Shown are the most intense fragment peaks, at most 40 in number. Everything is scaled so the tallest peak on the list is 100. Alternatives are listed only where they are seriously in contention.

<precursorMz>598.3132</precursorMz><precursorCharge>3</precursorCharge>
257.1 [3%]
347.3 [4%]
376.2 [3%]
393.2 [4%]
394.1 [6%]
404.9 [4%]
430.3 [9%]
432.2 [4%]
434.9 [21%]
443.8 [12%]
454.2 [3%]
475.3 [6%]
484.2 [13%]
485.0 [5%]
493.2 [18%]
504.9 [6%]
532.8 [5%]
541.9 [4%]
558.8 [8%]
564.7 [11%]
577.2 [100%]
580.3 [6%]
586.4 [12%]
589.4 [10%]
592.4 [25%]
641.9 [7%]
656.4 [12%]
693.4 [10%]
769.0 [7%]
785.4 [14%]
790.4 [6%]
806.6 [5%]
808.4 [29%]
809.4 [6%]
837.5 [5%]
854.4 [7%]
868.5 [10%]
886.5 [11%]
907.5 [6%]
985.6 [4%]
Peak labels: y2+ +HT (257.1); y3+ +H (394.1); y4+ +V (493.2); y6+ +SI (693.4); y6++ (347.3); y7+ +D (808.4); y7++ (404.9); y8+ +V (907.5); y8++ (454.2); y9++ +T (504.9); b2+ +(tmt)-SL (430.3); b4+ +PE (656.4); b5+ +E (785.4); b6+ +T (886.5); b6++ (443.8); b7+ +V (985.6); b12++ (769.0); b13++ +H (837.5); y3-H2O+ (376.2); y4-H2O+ (475.3); y7-H2O+ (790.4); b6-H2O+ (868.5); b7-H2O++ (484.2); b8-H2O++ (541.9); b10-H2O++ (641.9); precursor-H2O+++ (592.4); y7+ isotope (809.4)
Possible sequences:
  (tmt)-SLPEETVDSIVHHT 99%
Formula: C75[13C]4H126N19[15N]O27
Monoisotopic mass: 1791.9206 Da
Cleavages seen: 10 of 13
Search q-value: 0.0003
Neutral mass: 1791.918 Da
Stretches of unproven order: S1-L2, P3-E4, S9-I10

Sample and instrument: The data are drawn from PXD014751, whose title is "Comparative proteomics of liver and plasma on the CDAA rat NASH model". The sample under study is from Rattus norvegicus. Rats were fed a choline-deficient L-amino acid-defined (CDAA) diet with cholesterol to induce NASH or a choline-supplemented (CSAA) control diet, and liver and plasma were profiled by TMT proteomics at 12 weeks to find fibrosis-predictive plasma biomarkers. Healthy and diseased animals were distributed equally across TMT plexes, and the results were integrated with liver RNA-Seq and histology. Sample details: strain: Han Wistar (RjHan:WI); time: 12 weeks on diet; diet: CDAA and CSAA animals mixed in one TMT plex. Enzymatic digestion was performed using trypsin. Fragmentation: CID; instrument: Orbitrap Fusion Lumos. Fragment m/z values are accurate only to about 0.5.